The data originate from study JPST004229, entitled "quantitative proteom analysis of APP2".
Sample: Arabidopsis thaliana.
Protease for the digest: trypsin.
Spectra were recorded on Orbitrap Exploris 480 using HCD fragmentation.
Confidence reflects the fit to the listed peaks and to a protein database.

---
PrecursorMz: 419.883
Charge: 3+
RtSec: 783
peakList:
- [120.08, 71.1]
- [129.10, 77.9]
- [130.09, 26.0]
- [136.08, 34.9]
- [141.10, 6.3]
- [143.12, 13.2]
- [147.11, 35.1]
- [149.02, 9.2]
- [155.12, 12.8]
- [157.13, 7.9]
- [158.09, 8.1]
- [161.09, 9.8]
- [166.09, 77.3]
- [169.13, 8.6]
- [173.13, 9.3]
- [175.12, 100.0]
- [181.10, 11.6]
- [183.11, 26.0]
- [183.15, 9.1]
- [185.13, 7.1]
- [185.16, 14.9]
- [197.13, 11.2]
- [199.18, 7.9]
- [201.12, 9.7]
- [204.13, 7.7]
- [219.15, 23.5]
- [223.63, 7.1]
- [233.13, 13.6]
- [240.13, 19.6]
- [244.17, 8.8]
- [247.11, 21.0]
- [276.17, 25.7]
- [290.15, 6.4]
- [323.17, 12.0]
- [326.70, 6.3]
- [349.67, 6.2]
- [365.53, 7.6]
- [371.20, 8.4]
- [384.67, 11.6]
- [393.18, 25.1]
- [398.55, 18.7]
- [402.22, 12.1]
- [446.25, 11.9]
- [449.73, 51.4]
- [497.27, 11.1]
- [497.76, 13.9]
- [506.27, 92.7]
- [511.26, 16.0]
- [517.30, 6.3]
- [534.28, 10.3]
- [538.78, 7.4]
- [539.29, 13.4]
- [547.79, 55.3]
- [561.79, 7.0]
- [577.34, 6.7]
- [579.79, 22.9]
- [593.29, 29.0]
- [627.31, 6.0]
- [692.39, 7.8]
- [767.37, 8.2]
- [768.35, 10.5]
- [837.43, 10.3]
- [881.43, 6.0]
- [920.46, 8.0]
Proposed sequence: VM[Oxidation]ILSHDRDR
P(correct): 0.99
PTMs: oxidation on M2 | Chemical formula: C51H88N18O17S | Matched intensity: 38% | Cleavages seen: 8 of 9 | Precursor neutral mass: 1256.627 Da | Order not fixed by the main ion series: H6-D7
Fragment matches: 158.09 y1-NH3; 175.12 y1; 183.11 b2-CH4SO; 223.63 y3++; 247.11 b2; 290.15 y2; 349.67 y5++; 384.67 y6-NH3++; 393.18 y6++; 398.55 p-CH4SO+++; 446.25 y3; 449.73 y7++; 497.27 y8-H2O++; 506.27 y8++; 547.79 y9-CH4SO++; 579.79 y9++